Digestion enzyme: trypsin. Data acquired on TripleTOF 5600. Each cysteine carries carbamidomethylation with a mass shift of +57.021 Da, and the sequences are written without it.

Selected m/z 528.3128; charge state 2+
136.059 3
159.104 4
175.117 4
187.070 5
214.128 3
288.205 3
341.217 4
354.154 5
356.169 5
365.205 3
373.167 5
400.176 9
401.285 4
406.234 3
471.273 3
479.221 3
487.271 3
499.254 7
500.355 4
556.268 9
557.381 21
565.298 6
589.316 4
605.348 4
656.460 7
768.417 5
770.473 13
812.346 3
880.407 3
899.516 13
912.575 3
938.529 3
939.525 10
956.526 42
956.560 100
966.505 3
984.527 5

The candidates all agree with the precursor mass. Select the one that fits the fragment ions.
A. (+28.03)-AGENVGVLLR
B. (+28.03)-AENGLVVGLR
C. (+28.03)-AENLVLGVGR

The peptide is (+28.03)-AGENVGVLLR (A).

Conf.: 0.90
Peaks accounted for:
175.117 → y1
187.070 → internal GE
288.205 → y2
400.176 → b4
401.285 → y3
499.254 → b5
500.355 → y4
556.268 → b6
557.381 → y5
768.417 → b8
770.473 → y7
899.516 → y8
938.529 → y9-H2O
939.525 → y9-NH3
956.560 → y9